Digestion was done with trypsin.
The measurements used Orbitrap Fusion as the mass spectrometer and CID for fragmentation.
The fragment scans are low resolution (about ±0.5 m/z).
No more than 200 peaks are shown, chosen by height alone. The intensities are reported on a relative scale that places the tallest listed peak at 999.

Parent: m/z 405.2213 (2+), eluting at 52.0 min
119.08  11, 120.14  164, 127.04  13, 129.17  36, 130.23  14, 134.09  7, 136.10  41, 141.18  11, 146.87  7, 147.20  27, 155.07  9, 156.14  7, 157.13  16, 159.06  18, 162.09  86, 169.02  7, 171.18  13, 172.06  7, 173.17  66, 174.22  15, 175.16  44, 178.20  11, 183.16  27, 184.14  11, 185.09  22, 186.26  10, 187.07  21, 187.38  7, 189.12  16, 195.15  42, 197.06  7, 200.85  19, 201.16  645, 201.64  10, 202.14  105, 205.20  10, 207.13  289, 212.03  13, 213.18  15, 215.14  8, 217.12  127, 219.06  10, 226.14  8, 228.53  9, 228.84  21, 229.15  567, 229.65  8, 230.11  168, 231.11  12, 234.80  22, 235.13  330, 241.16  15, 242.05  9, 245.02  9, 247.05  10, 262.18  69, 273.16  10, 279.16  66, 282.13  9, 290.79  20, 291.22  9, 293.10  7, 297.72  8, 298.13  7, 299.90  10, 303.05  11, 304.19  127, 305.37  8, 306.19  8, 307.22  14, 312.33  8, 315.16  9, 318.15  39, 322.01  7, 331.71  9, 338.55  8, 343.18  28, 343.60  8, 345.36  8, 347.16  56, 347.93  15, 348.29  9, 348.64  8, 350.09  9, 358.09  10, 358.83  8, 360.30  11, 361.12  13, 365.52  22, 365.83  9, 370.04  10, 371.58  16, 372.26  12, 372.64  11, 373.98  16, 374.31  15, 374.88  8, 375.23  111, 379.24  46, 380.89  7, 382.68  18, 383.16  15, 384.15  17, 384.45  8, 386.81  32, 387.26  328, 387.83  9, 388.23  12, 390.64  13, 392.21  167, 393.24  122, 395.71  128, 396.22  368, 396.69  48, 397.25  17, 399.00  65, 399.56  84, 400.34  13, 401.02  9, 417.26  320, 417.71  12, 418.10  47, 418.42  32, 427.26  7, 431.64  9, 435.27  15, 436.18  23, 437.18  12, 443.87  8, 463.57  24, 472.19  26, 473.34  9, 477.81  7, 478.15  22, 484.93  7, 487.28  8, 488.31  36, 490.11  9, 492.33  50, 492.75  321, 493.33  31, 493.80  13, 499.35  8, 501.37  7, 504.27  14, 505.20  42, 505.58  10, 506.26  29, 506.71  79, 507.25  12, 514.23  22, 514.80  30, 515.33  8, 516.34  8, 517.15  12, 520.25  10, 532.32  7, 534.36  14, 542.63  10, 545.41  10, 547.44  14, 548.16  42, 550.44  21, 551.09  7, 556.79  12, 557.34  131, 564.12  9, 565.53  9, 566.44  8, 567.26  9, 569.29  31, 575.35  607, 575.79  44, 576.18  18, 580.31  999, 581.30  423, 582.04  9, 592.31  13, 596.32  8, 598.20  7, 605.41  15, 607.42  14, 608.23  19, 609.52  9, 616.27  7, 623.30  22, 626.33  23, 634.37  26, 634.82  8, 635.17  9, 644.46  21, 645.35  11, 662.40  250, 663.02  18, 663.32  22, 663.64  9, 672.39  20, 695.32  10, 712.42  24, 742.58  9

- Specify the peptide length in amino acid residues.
  7 amino acid residues.

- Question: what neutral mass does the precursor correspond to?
  First m/z − 1.00728, then × 2: 808.428 Da.

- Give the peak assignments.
  y1 +K at 147.20 | y2 +D at 262.18 | y3 +L at 375.23 | y4 +I at 488.31 | y5 +S at 575.35 | y6 +S at 662.40 | b2 +FS at 235.13 | y5-H2O at 557.34 | y6-H2O at 644.46 | b2-H2O at 217.12 | b3-H2O at 304.19 | b4-H2O at 417.26 | a2 at 207.13 | precursor-H2O^2 at 396.22 | y6-H2O M+1 at 645.35

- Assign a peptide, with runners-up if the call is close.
  FSSILDK
P(correct): 0.99

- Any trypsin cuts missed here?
  None were missed.

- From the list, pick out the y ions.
  y1, y2, y3, y4, y5 and y6.

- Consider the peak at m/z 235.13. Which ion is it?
  m/z 235.13 corresponds to b2, i.e. the first 2 residues (FS), charge 1+.

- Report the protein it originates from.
  Carbamoyl-phosphate synthase (glutamine-hydrolyzing) (AB1Y20_015083, A0AB34JXG6), residues 1135 to 1141.